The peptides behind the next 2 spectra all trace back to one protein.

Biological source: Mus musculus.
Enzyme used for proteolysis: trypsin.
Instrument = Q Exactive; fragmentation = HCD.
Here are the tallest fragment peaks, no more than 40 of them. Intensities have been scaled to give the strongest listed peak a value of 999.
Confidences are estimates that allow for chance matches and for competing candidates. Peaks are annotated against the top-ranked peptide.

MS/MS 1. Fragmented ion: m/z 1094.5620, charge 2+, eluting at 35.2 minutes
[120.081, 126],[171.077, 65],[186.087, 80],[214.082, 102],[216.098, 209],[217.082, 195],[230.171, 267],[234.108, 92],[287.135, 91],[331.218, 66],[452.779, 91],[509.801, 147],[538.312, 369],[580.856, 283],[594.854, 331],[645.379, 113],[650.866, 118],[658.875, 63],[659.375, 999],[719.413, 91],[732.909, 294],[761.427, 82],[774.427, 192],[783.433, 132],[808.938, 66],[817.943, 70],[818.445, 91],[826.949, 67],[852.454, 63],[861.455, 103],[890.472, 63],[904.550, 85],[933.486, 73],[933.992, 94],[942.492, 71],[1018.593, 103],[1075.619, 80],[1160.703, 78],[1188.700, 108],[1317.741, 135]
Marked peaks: 234.108 y2; 331.218 b1; 904.550 b4; 1018.593 b5; 1075.619 b6; 1188.700 b7; 1317.741 b8; 659.375 b8++; 732.909 b9++; 783.433 b10++; 826.949 b11++; 942.492 b14++; 216.098 y2-H2O; 217.082 y2-NH3; 287.135 y3-H2O; 650.866 b8-NH3++; 774.427 b10-H2O++; 817.943 b11-H2O++; 861.455 b12-H2O++; 933.486 b14-H2O++; 1160.703 a7; 186.087 int AN; 120.081 imm F; 230.171 tag ion; 818.445 b11-H2O++ 13C; 933.992 b14-H2O++ 13C
Peptide: (tmt)-TK(tmt)SENGLEFTSSGSANT (almost certain)

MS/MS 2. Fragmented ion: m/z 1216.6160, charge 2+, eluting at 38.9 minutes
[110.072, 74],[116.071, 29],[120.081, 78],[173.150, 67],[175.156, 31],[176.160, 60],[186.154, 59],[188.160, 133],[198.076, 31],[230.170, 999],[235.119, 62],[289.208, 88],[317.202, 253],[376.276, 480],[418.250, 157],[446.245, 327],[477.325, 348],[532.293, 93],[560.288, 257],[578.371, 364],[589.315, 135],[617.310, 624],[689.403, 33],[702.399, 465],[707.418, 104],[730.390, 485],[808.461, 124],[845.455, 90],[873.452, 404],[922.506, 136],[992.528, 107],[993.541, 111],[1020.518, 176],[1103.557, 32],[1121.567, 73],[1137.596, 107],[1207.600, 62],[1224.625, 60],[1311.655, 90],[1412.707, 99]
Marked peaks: 376.276 y1; 477.325 y2; 578.371 y3; 707.418 y4; 808.461 y5; 922.506 y6; 993.541 y7; 1137.596 y9; 1224.625 y10; 1311.655 y11; 1412.707 y12; 317.202 b1; 446.245 b2; 560.288 b3; 617.310 b4; 730.390 b5; 873.452 b6; 1020.518 b7; 1121.567 b8; 689.403 y4-H2O; 1103.557 b8-H2O; 289.208 a1; 418.250 a2; 532.293 a3; 589.315 a4; 702.399 a5; 845.455 a6; 992.528 a7; 1207.600 p-H2O++; 120.081 imm F; 230.170 tag ion
Peptide: (tmt)-SENGLE(me)FTSSGSANTETTK(tmt) (highly likely)

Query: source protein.
Non-selective voltage-gated ion channel VDAC1 (Vdac1, Q60932).

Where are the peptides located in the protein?
TKSENGLEFTSSGSANT (46-62), SENGLEFTSSGSANTETTK (48-66).

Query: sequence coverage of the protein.
7% (21 of 296 residues).